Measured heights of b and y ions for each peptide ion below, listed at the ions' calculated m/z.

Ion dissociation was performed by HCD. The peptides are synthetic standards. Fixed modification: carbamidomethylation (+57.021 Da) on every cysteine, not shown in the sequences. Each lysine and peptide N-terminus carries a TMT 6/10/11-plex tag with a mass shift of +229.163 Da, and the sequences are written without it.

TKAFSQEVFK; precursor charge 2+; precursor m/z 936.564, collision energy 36
331.218 <120> = b(1)
376.276 <1000> = y(1)
523.344 <520> = y(2)
622.413 <300> = y(3)
625.861 <280> = b(7)++
675.395 <220> = b(8)++
688.476 <230> = b(2)
748.929 <90> = b(9)++
751.455 <90> = y(4)
759.513 <240> = b(3)
771.458 <180> = y(9)++
879.514 <160> = y(5)
906.581 <220> = b(4)
966.546 <180> = y(6)
993.613 <170> = b(5)
1113.614 <180> = y(7)
1121.672 <160> = b(6)
1184.651 <220> = y(8)
1250.714 <540> = b(7)
1349.783 <370> = b(8)
1496.851 <180> = b(9)

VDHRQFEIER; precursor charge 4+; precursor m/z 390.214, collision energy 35
175.119 <650> = y(1)
209.126 <20> = y(3)++
246.480 <70> = b(4)+++
289.166 <210> = b(5)+++
291.166 <80> = b(3)++
304.162 <750> = y(2)
329.239 <200> = b(1)
338.189 <50> = b(6)+++
369.216 <640> = b(4)++
372.197 <160> = y(8)+++
381.203 <160> = b(7)+++
417.246 <770> = y(3)
433.246 <450> = b(5)++
444.266 <1000> = b(2)
489.262 <180> = y(7)++
506.780 <200> = b(6)++
546.288 <160> = y(4)
557.791 <160> = y(8)++
571.301 <220> = b(7)++
581.324 <50> = b(3)
615.305 <20> = y(9)++
693.357 <30> = y(5)
821.415 <10> = y(6)

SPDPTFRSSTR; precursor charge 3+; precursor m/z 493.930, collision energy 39
175.119 <60> = y(1)
317.202 <90> = b(1)
377.204 <10> = y(6)++
450.231 <40> = y(4)
476.254 <1000> = y(8)++
529.282 <430> = b(3)

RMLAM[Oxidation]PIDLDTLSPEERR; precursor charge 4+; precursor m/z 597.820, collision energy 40
166.114 <414> = y(2)++
175.119 <965> = y(1)
193.639 <121> = b(1)++
230.635 <259> = y(3)++
259.160 <69> = b(2)++
315.702 <103> = b(3)++
331.220 <224> = y(2)
343.683 <379> = y(5)++
351.220 <293> = b(4)++
386.271 <86> = b(1)
387.199 <328> = y(6)++
424.738 <293> = b(5)++
443.741 <121> = y(7)++
460.263 <138> = y(3)
473.264 <69> = b(6)++
494.265 <1000> = y(8)++
514.270 <17> = y(13)+++
517.312 <69> = b(2)
529.806 <103> = b(7)++
551.778 <155> = y(9)++
587.320 <672> = b(8)++
589.305 <52> = y(4)
608.320 <535> = y(10)++
630.396 <103> = b(3)
643.862 <103> = b(9)++
665.833 <362> = y(11)++
668.336 <86> = y(17)+++
686.358 <379> = y(5)
701.375 <552> = b(10)++
722.376 <172> = y(12)++
751.899 <86> = b(11)++
770.902 <345> = y(13)++
773.390 <241> = y(6)
886.474 <52> = y(7)
987.522 <52> = y(8)
1173.632 <34> = b(8)